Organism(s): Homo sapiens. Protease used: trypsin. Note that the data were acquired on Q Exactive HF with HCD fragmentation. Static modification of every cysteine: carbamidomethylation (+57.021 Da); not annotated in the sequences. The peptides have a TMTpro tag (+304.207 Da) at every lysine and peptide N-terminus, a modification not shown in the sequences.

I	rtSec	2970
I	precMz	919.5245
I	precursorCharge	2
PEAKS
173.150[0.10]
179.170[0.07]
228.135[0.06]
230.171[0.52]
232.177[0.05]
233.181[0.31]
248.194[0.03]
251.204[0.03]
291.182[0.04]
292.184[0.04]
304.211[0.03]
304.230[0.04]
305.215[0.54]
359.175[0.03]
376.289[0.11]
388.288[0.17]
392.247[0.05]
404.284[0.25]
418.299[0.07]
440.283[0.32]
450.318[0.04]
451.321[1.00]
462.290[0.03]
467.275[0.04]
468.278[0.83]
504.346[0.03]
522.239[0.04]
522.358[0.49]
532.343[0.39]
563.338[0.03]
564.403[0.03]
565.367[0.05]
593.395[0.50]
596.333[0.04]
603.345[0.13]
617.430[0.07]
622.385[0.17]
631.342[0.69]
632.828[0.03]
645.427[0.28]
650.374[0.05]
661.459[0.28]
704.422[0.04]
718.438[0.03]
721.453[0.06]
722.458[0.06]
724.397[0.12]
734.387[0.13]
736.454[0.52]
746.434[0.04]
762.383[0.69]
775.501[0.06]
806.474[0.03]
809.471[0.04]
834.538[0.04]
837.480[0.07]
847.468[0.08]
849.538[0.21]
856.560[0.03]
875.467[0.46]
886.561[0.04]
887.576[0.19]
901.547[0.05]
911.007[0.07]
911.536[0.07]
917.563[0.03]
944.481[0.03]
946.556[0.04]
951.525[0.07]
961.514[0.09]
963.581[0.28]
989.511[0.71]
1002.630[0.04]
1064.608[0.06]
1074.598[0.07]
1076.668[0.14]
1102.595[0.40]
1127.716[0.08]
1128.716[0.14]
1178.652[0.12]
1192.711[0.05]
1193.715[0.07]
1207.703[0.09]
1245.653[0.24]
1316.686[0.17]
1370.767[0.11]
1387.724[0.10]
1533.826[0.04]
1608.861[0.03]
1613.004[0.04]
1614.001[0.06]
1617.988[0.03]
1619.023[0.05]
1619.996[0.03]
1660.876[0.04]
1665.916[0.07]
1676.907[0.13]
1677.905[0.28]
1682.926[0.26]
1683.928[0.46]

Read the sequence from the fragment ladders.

Neutral precursor mass: 1837.034 Da, from m/z 919.5245 at charge 2+.

y series | from C-terminus | start H2O + H+ (19.018):
y1 451.321: +432.303 = K(+304.21)
y2 522.358: +71.037 = A
y3 593.395: +71.037 = A
y4 736.454: +143.059 = E(+14.02)
y5 849.538: +113.084 = L/I
y6 963.581: +114.043 = N
y7 1076.668: +113.087 = L/I
y8 1207.703: +131.035 = M
y9 1370.767: +163.064 = Y
Going from the last y ion to the whole peptide (MH+): 467.27 = Y with the terminal +304.21

Beginning at a proton (1.007), read the b ions from the N-terminus:
b1 468.278: +467.271 = Y with the terminal +304.21
b2 631.342: +163.064 = Y
b3 762.383: +131.041 = M
b4 875.467: +113.084 = L/I
b5 989.511: +114.044 = N
b6 1102.595: +113.084 = L/I
b7 1245.653: +143.058 = E(+14.02)
b8 1316.686: +71.033 = A
b9 1387.724: +71.038 = A
From the last b ion up to MH+ less water: 432.31 = K(+304.21)

Matched peptide: YYMLNIE(+14.02)AAK. Calculated mass: 1837.030 Da. The masses do not tell L from I, so that choice is not read from the ladders.

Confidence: 90%
Marked peaks: 228.135 is internal LN, 305.215 is tag ion, 359.175 is internal MLN, 440.283 is a1, 451.321 is y1, 468.278 is b1, 504.346 is y2-18, 522.239 is internal YMLN, 522.358 is y2, 593.395 is y3, 603.345 is a2, 631.342 is b2, 718.438 is y4-18, 734.387 is a3, 736.454 is y4, 762.383 is b3, 847.468 is a4, 849.538 is y5, 875.467 is b4, 911.007 is p-17^2, 946.556 is y6-17, 961.514 is a5, 963.581 is y6, 989.511 is b5, 1074.598 is a6, 1076.668 is y7, 1102.595 is b6, 1207.703 is y8, 1245.653 is b7, 1316.686 is b8, 1370.767 is y9, 1387.724 is b9